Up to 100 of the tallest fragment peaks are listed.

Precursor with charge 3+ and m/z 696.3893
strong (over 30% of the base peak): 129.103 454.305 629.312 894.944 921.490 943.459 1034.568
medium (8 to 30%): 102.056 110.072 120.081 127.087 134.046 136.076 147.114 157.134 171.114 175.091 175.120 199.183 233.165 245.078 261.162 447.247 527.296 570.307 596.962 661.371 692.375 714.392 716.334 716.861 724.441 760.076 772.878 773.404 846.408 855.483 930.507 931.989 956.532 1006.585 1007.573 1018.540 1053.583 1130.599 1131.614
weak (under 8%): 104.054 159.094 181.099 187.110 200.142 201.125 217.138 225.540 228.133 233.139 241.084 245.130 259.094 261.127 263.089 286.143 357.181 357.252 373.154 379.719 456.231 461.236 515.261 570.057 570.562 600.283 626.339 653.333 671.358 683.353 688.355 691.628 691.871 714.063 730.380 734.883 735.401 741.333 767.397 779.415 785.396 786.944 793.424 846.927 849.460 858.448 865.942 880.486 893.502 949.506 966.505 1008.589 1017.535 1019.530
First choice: YVRLEPYIPTMNGVPPLK
Chance of being right: 99%
Other contenders: n/a
Chemical formula: C98H155N23O25S; Calculated monoisotopic mass: 2086.1285 Da; Intensity explained: 31%; Bond coverage: 10 of 17; Protein match: 2Fe-2S ferredoxin-type iron-sulfur binding domain protein (DEACI_1302, A0A8S0WPD4); Residues: 316-333; Protein's organism: Acididesulfobacillus acetoxydans; Stretches of unproven order: Y1-E5, N12-V14, P16-L17
Interpreted peaks:
m/z 102.06: E immonium
m/z 104.05: M immonium
m/z 129.10: y1-H2O
m/z 136.08: Y immonium
m/z 147.11: y1
m/z 245.13: b2-H2O
m/z 357.25: y3
m/z 379.72: b6++
m/z 454.31: y4
m/z 527.30: y10++
m/z 600.28: int PTMNGV
m/z 661.37: b5
m/z 724.44: y7
m/z 730.38: b12-H2O++
m/z 855.48: y8
m/z 921.49: b7
m/z 956.53: y9
m/z 1006.59: a8
m/z 1034.57: b8
m/z 1053.58: y10
m/z 1131.61: b9

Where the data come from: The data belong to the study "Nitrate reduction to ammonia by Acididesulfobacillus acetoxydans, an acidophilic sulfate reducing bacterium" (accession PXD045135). Sample species: Acididesulfobacillus acetoxydans. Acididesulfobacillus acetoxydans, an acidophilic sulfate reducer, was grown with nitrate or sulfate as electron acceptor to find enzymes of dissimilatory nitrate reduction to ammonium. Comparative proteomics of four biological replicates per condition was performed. Sample details: strain: DSM 29876; material: cells; medium: anoxic basal medium with glycerol and yeast extract; time: mid-exponential phase; treatment: nitrate as electron acceptor (20 mM nitrate). The sample was digested using trypsin. Run on Orbitrap Exploris 480, fragmented with HCD.